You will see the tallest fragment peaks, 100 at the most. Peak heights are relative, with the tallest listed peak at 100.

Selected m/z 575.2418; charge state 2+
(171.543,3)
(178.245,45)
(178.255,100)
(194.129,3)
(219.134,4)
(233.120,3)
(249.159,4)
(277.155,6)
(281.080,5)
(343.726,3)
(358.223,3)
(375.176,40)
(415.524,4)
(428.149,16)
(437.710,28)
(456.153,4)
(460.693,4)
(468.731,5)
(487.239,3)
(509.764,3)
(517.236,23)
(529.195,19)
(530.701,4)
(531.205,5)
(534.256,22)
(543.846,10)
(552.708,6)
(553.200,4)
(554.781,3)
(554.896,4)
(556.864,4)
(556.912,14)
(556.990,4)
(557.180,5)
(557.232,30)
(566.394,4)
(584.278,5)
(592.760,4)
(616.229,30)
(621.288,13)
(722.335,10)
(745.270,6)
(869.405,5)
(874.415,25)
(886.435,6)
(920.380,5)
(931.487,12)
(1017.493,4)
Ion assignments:
281.080,y_2+
428.149,y_3+
529.195,y_4+
534.256,b_4+
616.229,y_5+
621.288,b_5+
722.335,b_6+
745.270,y_6+
869.405,b_7+
Top candidate: YQLESTFDM(ox)
Chance of being right: 98%
Monoisotopic mass: 1148.4696 Da
Precursor mass error: -0.5 ppm
Matched intensity: 22%
Cleavages seen: 5 of 8
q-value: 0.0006
Source protein: Homeobox protein HMX2 (HMX2, A2RU54)
Position in protein: 162-170

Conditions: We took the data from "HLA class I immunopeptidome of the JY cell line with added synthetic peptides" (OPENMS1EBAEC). Sample source (organism): Homo sapiens. Conditions of this sample: strain: JY cell line. These peptides were analyzed without prior protease digestion. For these spectra the fragmentation method was CID.